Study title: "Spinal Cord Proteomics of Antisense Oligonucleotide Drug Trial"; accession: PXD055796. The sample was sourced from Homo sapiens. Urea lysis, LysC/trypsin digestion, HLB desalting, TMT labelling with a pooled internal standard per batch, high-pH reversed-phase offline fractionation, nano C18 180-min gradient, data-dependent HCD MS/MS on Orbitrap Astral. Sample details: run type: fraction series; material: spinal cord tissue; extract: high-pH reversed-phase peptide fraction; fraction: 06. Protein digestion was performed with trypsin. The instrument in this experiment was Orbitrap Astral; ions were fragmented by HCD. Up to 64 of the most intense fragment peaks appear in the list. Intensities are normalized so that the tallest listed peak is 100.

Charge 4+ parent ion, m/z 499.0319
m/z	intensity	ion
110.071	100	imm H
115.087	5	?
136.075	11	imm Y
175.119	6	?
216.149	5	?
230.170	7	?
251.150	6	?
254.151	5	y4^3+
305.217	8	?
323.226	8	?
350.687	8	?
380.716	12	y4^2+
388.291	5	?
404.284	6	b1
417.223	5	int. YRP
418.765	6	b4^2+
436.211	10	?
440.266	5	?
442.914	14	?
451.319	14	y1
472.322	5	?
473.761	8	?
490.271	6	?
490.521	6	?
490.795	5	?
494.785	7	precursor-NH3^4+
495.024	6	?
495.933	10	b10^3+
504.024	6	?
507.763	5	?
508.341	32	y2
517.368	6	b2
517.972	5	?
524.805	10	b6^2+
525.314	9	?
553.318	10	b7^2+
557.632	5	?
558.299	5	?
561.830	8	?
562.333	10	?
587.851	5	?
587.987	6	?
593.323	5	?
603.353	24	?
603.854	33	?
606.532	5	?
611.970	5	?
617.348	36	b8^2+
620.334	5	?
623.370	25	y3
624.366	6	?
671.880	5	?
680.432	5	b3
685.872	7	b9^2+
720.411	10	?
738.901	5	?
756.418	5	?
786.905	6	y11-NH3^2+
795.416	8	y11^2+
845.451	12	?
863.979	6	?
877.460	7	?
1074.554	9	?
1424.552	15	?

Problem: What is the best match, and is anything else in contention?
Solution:
* [+304.2071]-VLYRPDGQHDGK[+304.2071] (confidence 99%)

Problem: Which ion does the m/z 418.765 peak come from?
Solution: Peak at m/z 418.765, assigned b4^2+: the first 4 residues (VLYR), charge 2+.